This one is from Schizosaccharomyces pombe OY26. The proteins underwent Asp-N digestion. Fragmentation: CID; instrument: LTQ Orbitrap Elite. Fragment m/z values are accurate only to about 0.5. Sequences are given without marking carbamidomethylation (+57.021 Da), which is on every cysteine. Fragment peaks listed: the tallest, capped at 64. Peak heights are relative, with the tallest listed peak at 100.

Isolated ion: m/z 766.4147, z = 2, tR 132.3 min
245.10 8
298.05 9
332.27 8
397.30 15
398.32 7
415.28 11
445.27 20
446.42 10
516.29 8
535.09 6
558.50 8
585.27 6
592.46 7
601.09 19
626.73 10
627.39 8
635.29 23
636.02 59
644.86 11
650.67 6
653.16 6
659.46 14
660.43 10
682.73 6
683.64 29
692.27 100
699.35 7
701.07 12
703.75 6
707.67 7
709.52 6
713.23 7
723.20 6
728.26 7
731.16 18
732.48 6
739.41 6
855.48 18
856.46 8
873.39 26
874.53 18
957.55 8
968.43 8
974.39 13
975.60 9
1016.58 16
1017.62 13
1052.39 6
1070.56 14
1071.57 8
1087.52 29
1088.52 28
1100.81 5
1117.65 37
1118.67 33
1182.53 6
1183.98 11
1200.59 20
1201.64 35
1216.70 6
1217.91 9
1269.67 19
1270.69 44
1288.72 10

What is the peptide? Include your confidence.
DVTVTNDGATILSLL [99%]

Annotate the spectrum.
245.10 -> y2 | 298.05 -> b3-H2O | 332.27 -> y3 | 397.30 -> b4-H2O | 415.28 -> b4 | 445.27 -> y4 | 516.29 -> b5 | 558.50 -> y5 | 659.46 -> y6 | 728.26 -> b7-NH3 | 873.39 -> b9 | 874.53 -> b9 13C | 974.39 -> b10 | 1016.58 -> y10 | 1017.62 -> y10 13C | 1070.56 -> b11-NH3 | 1071.57 -> b11-NH3 13C | 1087.52 -> b11 | 1117.65 -> y11 | 1118.67 -> y11 13C | 1182.53 -> b12-H2O | 1200.59 -> b12 | 1216.70 -> y12 | 1269.67 -> b13-H2O | 1270.69 -> b13-NH3

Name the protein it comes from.
T-complex protein 1 subunit alpha (cct1, O94501), residues 56 to 70.

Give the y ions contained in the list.
y2, y3, y4, y5, y6, y10, y11 and y12.